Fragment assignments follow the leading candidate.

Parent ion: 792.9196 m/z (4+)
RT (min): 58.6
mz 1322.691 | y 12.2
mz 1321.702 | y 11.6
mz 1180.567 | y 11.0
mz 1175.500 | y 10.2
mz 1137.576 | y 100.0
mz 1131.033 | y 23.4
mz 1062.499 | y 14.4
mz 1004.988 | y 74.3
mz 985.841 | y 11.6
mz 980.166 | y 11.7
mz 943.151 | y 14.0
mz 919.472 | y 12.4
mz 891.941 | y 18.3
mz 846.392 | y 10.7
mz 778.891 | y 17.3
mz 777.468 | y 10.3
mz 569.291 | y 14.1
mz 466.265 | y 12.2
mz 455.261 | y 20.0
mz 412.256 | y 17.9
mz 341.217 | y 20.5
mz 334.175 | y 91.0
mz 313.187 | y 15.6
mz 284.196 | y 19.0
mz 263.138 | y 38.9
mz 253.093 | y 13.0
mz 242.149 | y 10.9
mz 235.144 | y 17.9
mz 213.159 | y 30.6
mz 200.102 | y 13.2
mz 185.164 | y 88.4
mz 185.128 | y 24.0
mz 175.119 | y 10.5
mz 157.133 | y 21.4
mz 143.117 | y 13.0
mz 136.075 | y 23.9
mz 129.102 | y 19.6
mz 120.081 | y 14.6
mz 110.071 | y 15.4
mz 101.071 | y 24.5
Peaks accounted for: none
Peptide call: no confident match
Precursor neutral mass: 3167.649 Da

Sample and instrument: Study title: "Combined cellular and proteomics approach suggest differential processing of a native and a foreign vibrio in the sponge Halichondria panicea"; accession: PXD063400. Conditions of this sample: organism: Halichondria panicea; material: dissociated sponge cells. The protein sample was treated with trypsin for digestion. Spectra were acquired by HCD fragmentation; the instrument was Q Exactive Plus.